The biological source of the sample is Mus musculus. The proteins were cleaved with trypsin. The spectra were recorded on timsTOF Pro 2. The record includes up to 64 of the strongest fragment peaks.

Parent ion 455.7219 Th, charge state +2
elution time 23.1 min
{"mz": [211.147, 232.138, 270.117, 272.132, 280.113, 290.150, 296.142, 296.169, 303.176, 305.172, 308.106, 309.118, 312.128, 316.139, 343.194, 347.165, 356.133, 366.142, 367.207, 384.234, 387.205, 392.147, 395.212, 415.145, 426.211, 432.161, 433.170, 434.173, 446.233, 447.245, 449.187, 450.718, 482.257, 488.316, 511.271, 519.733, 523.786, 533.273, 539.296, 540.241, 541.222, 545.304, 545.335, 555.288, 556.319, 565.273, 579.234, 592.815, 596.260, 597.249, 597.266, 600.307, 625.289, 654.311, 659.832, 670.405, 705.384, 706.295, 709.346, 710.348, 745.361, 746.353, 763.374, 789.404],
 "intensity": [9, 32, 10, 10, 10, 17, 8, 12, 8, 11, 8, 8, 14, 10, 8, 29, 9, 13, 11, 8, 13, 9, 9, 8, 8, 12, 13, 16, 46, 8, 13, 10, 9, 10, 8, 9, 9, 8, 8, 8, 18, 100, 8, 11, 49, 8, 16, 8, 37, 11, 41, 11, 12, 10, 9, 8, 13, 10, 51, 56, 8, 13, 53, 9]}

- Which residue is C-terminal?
  R (arginine).

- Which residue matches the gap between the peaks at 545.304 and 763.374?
  It works out to 218.070, which fits tryptophan (W) with dioxidation (residue mass 218.069).

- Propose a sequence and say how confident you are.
  FW[Dioxidation]VVDGR, 0.90

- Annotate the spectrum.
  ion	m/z
y(2)+	232.14
y(3)+	347.17
b(2)+	366.14
y(4)+	446.23
y(5)+	545.30
y(6)-H2O+	745.36
y(6)-NH3+	746.35
y(6)+	763.37

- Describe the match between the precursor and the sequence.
  Theoretical m/z 455.7245; mass error -5.7 ppm.

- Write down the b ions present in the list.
  b2.

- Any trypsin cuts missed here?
  None.

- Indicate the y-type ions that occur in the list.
  y2, y3, y4, y5 and y6.